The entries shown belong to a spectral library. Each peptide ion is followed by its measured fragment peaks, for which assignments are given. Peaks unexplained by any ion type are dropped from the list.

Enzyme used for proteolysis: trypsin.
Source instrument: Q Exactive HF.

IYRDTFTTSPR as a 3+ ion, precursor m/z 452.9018
120.081		100.0 (imm F)
136.075		68.7 (imm Y)
158.092		12.8 (y1-NH3)
175.119		50.1 (y1)
185.093		8.6 (SP internal)
203.102		9.4 (TT internal)
255.144		33.1 (y2-NH3)
272.171		29.4 (y2)
359.204		19.8 (y3)
460.251		34.9 (y4)
548.283		12.4 (b4)
561.296		38.3 (y5)
621.334		18.3 (a5)
622.310		8.8 (y10(2+))
649.330		14.3 (b5)
Confidence in the match: 99%

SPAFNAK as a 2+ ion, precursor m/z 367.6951
120.081		60.4 (imm F)
129.102		100.0 (y1-H2O)
130.086		33.7 (y1-NH3)
141.103		36.6 (PA-CO internal)
147.113		43.4 (y1)
157.097		59.3 (a2)
169.097		33.3 (PA internal)
185.092		32.3 (b2)
201.124		22.1 (y2-NH3)
218.150		44.8 (y2)
219.114		19.8 (AF internal)
315.168		23.4 (y3-NH3)
332.193		39.8 (y3)
333.158		37.3 (AFN internal)
479.260		28.8 (y4)
550.299		83.1 (y5)
Confidence in the match: 99%